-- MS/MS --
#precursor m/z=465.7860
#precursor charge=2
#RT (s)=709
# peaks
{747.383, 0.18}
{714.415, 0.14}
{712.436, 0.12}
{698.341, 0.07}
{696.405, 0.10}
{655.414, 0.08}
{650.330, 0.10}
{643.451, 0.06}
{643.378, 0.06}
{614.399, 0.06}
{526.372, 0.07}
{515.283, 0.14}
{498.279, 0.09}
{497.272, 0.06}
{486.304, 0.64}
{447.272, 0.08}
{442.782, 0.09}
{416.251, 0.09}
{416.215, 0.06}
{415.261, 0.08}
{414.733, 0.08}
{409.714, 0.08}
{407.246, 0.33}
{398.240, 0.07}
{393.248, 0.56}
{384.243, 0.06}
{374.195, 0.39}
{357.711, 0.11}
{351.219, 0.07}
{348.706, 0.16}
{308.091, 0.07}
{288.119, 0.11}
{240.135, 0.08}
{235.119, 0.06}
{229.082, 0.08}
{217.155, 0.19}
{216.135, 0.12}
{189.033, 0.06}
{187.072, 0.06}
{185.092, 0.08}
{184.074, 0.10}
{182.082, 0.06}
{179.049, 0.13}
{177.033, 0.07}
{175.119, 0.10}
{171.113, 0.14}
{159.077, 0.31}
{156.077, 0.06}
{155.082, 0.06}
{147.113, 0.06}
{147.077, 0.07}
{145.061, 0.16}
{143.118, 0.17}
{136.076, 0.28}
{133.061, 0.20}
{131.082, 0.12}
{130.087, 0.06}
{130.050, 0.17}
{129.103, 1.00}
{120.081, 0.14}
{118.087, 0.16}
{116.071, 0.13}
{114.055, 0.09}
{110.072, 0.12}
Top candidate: TGEKVKAVV (very high, 99%)
Theoretical neutral mass: 929.5546 Da | Precursor error: +3.1 ppm | Share of listed intensity explained: 25% | Bond coverage: 8 of 8 | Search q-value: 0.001 | Precursor neutral mass: 929.557 Da | Order taken from the database: none
Labelled peaks: y1 (118.087) | y2 (217.155) | y6 (643.451) | y8^2+ (415.261) | b2 (159.077) | b3 (288.119) | b4 (416.215) | b5 (515.283) | b6 (643.378) | b7 (714.415) | b7^2+ (357.711) | b8^2+ (407.246) | b5-H2O (497.272) | b7-H2O (696.405) | b7-H2O^2+ (348.706) | b8-H2O^2+ (398.240) | a2 (131.082)

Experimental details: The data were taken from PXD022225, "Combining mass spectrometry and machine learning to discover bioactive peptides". Source organism: Mus musculus. Heat-stabilized tissue extracted with 0.5% acetic acid or 6 M urea, 10 kDa MWCO filtration, C8 StageTips, no reduction/alkylation; nano-LC C18 160 min gradient on Q Exactive/QE HF, top6 HCD DDA. Recorded for this sample: material: liver; strain: C57BL/KS; genotype: Lepr db/+; health: lean control; time: age 15 weeks. The experiment did not involve protease digestion of the sample. Peptide fragmentation: HCD.